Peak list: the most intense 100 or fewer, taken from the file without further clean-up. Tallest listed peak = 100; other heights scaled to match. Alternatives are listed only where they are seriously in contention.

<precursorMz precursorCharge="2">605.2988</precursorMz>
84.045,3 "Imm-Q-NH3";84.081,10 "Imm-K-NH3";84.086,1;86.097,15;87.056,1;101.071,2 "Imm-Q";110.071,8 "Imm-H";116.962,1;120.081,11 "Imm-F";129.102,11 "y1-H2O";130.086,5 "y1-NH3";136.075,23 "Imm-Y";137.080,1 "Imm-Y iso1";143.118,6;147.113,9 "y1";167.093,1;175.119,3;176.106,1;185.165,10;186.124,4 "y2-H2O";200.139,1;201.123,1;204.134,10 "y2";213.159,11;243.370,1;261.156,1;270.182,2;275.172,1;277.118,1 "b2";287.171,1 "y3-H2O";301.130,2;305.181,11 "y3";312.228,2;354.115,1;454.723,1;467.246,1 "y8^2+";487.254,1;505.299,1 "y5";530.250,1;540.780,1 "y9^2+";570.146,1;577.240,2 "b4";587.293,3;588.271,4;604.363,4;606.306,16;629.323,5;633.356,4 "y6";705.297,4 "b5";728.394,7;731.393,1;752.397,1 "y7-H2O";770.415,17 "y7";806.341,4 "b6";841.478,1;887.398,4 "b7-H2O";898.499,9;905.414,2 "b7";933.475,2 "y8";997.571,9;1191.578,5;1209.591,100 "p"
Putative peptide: [Formyl]-TFYHQTVTGK
Confidence in the match: 80%
Competing matches: T[Formyl]FYHQTVTGK [10%]
Positional isomers that this scan does not fully resolve.

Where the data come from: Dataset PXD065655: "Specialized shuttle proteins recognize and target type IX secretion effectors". This one is from Flavobacterium johnsoniae. Sample details: strain: CJ1827 (streptomycin-resistant derivative of ATCC 17061); material: cell lysate; medium: Casitone Yeast Extract (CYE); extract: anti-GFP co-immunoprecipitation after DSSO cross-linking. Protease used: trypsin. The measurements were made on Q Exactive Plus. Peaks come from MaxQuant's processed lists, in which most multiply charged fragments are given as 1+.